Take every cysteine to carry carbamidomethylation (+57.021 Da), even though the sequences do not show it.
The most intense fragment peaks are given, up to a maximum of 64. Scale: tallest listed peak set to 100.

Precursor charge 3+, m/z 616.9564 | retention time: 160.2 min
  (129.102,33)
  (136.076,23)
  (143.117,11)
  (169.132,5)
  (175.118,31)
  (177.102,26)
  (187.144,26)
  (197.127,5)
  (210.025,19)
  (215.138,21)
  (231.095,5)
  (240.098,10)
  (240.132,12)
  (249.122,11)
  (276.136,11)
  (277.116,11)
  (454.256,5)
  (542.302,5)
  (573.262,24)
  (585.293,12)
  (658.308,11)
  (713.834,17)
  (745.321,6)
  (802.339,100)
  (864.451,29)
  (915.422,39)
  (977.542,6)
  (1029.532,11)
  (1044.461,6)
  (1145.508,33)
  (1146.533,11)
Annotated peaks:
y1: 175.118
int(IT-CO): 187.144
int(IT-H2O): 197.127
int(IT): 215.138
int(TE): 231.095
int(FE-CO): 249.122
b3: 276.136
int(FE): 277.116
y4: 454.256
y10^2: 573.262
y5: 585.293
y12^2: 658.308
y13-NH3^2: 713.834
y6: 745.321
y7: 802.339
y8: 915.422
y9: 1044.461
y10: 1145.508
Interpretation: AGFEQGITEIGCMAHAR as its M+1 isotope, 90%
Modified residues: only the fixed ones | Monoisotopic mass: 1846.8454 Da | Explained intensity: 65% | Order not fixed by the main ion series: A1-F3, E4-Q5, G6-I7, A14-A16

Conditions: The sample derives from Pseudomonas putida KT2440. Recorded for this sample: strain: PaW85 (KT2440 isogenic); material: whole cells; genotype: wild type; medium: M9 glucose + casamino acids; time: mid-log phase. The proteins underwent trypsin digestion. Data acquired on LTQ Orbitrap XL.